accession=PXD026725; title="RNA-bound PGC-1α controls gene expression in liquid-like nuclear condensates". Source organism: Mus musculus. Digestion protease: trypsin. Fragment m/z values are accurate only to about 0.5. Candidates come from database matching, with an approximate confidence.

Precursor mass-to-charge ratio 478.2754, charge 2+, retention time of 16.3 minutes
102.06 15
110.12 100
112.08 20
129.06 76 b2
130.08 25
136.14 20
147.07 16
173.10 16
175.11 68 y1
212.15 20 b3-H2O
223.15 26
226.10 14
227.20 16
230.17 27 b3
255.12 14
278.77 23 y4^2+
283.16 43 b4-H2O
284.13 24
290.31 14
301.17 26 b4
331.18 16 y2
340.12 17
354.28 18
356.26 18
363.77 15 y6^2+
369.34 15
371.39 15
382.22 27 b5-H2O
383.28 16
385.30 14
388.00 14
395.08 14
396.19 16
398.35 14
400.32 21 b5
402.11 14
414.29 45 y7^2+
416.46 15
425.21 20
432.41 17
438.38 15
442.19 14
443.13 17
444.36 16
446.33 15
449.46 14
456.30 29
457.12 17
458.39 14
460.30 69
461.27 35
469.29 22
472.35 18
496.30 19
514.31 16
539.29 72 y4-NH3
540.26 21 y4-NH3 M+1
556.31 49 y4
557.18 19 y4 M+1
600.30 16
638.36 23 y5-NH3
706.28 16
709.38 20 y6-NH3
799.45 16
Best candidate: GATAVPQRR, probability 99%
Theoretical neutral mass: 954.5359 Da; Explained intensity: 40%; Backbone bonds with an ion: 6 of 8; Protein match: WW domain-binding protein 11 (Wbp11, Q923D5); Protein positions: 591-599; Order not shown by the fragments: G1-A2, P6-Q7